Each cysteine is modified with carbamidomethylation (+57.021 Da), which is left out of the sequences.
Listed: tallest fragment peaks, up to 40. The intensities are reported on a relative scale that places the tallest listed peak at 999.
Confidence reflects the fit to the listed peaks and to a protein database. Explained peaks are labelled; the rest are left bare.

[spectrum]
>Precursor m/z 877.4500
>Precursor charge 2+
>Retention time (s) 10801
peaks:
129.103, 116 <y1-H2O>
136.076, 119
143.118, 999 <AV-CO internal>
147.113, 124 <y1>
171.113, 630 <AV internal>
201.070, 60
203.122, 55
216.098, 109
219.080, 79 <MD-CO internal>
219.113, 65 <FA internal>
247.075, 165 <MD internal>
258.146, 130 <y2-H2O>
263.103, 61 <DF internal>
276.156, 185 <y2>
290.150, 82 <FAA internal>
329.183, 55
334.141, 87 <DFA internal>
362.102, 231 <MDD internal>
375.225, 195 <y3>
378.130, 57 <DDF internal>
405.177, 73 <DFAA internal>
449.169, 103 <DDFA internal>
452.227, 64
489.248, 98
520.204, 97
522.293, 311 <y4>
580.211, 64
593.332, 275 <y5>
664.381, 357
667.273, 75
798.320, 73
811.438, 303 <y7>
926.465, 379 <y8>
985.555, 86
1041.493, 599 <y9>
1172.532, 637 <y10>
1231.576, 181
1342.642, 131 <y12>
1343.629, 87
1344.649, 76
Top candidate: (ac)-QLKAVMDDFAAFVEK
Posterior probability: 98%
Other possibilities: none
PTMs: acetylation on the N-terminus
Calculated monoisotopic mass: 1752.8757 Da
Share of listed intensity explained: 78%
Backbone bonds with an ion: 10 of 14
Source protein: Albumin (ALB, P02768)
Position in protein: 567-581
Species: Homo sapiens
Neutral mass: 1752.885 Da

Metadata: The sample comes from Homo sapiens. Experimental condition: material: colon mucosa biopsy (sigmoid); clinical group: healthy control; method: nanoLC C18, Q Exactive Plus, positive DDA, label-free. Method used for fragmentation: HCD.